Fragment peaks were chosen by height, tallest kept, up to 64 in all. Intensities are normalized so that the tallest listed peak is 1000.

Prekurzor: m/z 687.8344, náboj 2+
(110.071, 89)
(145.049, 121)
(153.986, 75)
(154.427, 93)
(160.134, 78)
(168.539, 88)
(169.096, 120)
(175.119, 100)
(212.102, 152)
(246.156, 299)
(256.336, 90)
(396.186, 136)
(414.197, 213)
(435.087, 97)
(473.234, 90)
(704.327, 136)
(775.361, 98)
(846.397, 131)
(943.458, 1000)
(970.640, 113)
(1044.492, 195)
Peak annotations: [(169.096, "int(PA)"), (175.119, "y1+"), (212.102, "b3-H2O+"), (246.156, "y2+"), (414.197, "b5-H2O+"), (704.327, "y8+"), (775.361, "y9+"), (846.397, "y10+"), (943.458, "y11+"), (1044.492, "y12+")]
Plausible peptides:
- GTATTPAAGSAAGDAR | 90%
PTMs: none; Molecular formula: C54H91N19O23; Theoretical neutral mass: 1373.6535 Da; Mass error: +0.5 ppm; Share of listed intensity explained: 70%; Backbone bonds with an ion: 7 of 15; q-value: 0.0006; Protein's organism: Drosophila melanogaster; Order not fixed by the main ion series: G1-T4, G9-D14

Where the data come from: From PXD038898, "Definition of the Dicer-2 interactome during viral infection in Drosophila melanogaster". Sample source (organism): Drosophila melanogaster. Recorded for this sample: material: whole adult flies; extract: anti-GFP immunoprecipitate. The protease here was trypsin. Recorded on Q Exactive.